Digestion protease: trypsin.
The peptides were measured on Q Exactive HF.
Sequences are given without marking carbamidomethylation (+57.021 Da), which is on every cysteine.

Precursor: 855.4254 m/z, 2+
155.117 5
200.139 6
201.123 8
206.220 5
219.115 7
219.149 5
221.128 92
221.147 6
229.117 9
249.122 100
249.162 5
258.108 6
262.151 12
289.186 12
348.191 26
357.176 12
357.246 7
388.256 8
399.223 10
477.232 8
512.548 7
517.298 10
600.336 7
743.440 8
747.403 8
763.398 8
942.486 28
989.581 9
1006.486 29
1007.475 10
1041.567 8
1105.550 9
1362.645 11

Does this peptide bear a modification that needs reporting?
Yes, the following: oxidation on M10.

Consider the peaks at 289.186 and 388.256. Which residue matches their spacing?
The observed gap, 99.070, agrees with the residue mass of valine (V), 99.068.

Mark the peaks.
200.14 is y2-H2O, 201.12 is y2-NH3, 221.13 is a2, 229.12 is int. VE, 249.12 is b2, 258.11 is int. EQ, 289.19 is y3, 348.19 is b3, 357.18 is int. VEQ, 388.26 is y4, 477.23 is b4, 517.30 is y5, 600.34 is y6-CH4SO, 763.40 is y7, 942.49 is y9-CH4SO, 1006.49 is y9, 1105.55 is y10, 1362.65 is y12

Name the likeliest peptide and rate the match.
TFVEQVNEVM(+15.99)EVAAK
Reliability: firm, 99%